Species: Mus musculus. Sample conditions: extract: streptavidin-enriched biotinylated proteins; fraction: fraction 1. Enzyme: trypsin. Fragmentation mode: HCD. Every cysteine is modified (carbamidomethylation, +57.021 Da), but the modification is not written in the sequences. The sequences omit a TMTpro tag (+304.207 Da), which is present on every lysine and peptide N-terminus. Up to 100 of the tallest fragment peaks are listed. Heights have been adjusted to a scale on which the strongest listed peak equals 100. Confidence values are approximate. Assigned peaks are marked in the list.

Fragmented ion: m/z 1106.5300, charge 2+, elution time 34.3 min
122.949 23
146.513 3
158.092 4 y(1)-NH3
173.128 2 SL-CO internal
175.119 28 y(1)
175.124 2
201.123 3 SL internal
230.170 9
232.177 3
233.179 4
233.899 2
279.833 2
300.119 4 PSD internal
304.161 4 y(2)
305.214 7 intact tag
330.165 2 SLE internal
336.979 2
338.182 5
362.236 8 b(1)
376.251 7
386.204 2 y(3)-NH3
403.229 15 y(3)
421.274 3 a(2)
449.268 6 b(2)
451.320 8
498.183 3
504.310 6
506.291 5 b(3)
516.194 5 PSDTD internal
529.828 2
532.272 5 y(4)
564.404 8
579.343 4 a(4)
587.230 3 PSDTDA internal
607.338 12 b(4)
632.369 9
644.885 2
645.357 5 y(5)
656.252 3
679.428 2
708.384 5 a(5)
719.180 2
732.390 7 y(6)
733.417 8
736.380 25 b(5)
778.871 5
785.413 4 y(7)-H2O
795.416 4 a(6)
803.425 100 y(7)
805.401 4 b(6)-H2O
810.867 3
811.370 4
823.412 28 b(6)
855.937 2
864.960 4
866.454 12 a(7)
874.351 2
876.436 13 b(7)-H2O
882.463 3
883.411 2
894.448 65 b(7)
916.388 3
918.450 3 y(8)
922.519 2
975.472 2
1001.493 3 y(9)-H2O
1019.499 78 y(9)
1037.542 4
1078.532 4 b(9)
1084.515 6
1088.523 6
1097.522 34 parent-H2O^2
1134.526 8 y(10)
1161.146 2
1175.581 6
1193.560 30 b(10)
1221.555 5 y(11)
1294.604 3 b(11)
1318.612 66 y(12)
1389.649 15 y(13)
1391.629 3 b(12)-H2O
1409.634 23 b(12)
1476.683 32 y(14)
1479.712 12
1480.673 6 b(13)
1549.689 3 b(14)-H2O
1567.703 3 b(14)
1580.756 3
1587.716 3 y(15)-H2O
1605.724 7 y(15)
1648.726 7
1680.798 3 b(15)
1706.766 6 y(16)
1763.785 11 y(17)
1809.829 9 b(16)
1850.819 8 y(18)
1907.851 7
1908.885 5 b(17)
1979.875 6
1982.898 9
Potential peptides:
* GSGTESAPSDTDASLEVER - 99%
PTMs: only the fixed ones | Formula: C83[13C]7H147N23[15N]2O39 | Matched intensity: 78% | Bond coverage: 18 of 18 | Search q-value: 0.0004 | Species: Mus musculus | Observed mass: 2211.045 Da